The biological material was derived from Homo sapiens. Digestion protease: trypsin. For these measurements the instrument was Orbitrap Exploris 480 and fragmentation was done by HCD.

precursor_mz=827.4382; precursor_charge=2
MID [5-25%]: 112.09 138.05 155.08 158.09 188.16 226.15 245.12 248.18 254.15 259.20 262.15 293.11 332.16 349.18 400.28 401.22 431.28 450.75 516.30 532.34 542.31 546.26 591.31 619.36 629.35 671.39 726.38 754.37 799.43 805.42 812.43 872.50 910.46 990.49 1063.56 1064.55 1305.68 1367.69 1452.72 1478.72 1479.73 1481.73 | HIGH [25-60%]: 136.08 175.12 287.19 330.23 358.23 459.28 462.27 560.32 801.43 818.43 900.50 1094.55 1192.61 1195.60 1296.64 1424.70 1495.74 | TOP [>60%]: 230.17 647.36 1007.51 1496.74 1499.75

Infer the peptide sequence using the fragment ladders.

Precursor neutral mass is 1652.862 Da (m/z 827.4382, charge state 2+).

Take water plus a proton (19.018) as the start and read the y series from the C-terminus:
y1 175.12: +156.10 = R
y2 262.15: +87.03 = S
y3 349.18: +87.03 = S
y4 462.27: +113.09 = L/I
y5 591.31: +129.04 = E
y6 754.37: +163.06 = Y
y ion 910.46: +156.09 = a gap that fits R, or G + V (order open)
y ion 1007.51: +97.05 = P
y ion 1094.55: +87.04 = S
y ion 1195.60: +101.05 = T
y ion 1296.64: +101.04 = T
y ion 1367.69: +71.05 = A
Intact peptide (MH+) less the final y ion: 286.18 = G with the terminal +229.16

b ions: N-terminus first, starting mass one proton (1.007):
b1 287.19: +286.18 = G with the terminal +229.16
b2 358.23: +71.04 = A
b3 459.28: +101.05 = T
b4 560.32: +101.04 = T
b5 647.36: +87.04 = S
b7 801.43: +154.07 = a gap that fits G + P (order open)
b8 900.50: +99.07 = V
b9 1063.56: +163.06 = Y
b10 1192.61: +129.05 = E
b11 1305.68: +113.07 = L/I
What is left from the last b ion to MH+ less water: 330.18 = a gap that this step does not resolve

Between the cleavages of b 801.43 and y 910.46, by the precursor mass: 57.01 = G

It matches [TMT6plex]-GATTSPGVYELSSR, which is 1652.857 Da by calculation. The ladders do not distinguish L from I.

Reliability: 0.99
Ions assigned: 112.09 -> immonium R-NH3, 136.08 -> immonium Y, 155.08 -> int. PG, 158.09 -> y1-NH3, 175.12 -> y1, 230.17 -> intact tag, 245.12 -> y2-NH3, 254.15 -> int. PGV, 259.20 -> a1, 262.15 -> y2, 287.19 -> b1, 293.11 -> int. YE, 330.23 -> a2, 332.16 -> y3-NH3, 349.18 -> y3, 358.23 -> b2, 431.28 -> a3, 459.28 -> b3, 462.27 -> y4, 542.31 -> b4-H2O, 546.26 -> int. PGVYE, 560.32 -> b4, 591.31 -> y5, 619.36 -> a5, 629.35 -> b5-H2O, 647.36 -> b5, 754.37 -> y6, 801.43 -> b7, 818.43 -> precursor-H2O++, 872.50 -> a8, 900.50 -> b8, 910.46 -> y8, 990.49 -> y9-NH3, 1007.51 -> y9, 1063.56 -> b9, 1094.55 -> y10, 1192.61 -> b10, 1195.60 -> y11, 1296.64 -> y12, 1305.68 -> b11, 1367.69 -> y13